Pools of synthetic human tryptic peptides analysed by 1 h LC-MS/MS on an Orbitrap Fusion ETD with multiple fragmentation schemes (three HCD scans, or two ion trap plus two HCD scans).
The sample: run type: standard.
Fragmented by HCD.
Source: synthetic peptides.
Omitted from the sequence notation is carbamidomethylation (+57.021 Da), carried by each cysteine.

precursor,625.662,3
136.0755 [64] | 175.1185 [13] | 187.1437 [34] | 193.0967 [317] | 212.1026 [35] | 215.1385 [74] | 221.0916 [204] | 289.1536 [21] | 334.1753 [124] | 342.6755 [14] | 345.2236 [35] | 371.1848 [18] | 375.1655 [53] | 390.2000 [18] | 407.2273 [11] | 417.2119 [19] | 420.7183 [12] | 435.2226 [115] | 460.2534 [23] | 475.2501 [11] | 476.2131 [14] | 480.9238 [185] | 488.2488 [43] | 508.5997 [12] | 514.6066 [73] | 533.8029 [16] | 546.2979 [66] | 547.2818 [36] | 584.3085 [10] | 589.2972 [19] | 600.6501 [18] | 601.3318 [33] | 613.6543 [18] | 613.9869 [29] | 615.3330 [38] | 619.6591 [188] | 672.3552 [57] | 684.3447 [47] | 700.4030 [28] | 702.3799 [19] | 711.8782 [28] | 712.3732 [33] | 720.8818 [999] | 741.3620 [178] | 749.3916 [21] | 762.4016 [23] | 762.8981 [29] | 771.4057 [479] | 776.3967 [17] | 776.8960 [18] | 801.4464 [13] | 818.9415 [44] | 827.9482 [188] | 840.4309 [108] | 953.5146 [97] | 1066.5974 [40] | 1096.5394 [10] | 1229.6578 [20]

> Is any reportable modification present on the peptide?
None.

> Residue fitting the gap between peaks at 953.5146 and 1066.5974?
A gap of 113.0828 fits leucine or isoleucine (L/I), residue mass 113.0841.

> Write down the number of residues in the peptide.
17 amino acid residues.

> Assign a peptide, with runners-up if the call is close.
- GYLTPNYLLVGHSDVAR, 99%

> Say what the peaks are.
ion	m/z
imm(Y)	136.08
y1	175.12
int. LT-28	187.14
a2	193.10
int. PN	212.10
int. LT	215.14
b2	221.09
b3	334.18
y6^2	342.68
y3	345.22
y7^2	371.18
int. PNY	375.17
a4	407.23
b4-18	417.21
y8^2	420.72
b4	435.22
y4	460.25
int. TPNY	476.21
int. PNYL	488.25
y14^3	514.61
y10^2	533.80
y5	547.28
int. PNYLL	601.33
y11^2	615.33
precursor-18^3	619.66
y12^2	672.36
y6	684.34
int. PNYLLV	700.40
y13-18^2	711.88
y13-17^2	712.37
y13^2	720.88
y7	741.36
y14-18^2	762.40
y14-17^2	762.90
y14^2	771.41
y15-18^2	818.94
y15^2	827.95
y8	840.43
y9	953.51
y10	1066.60
y11	1229.66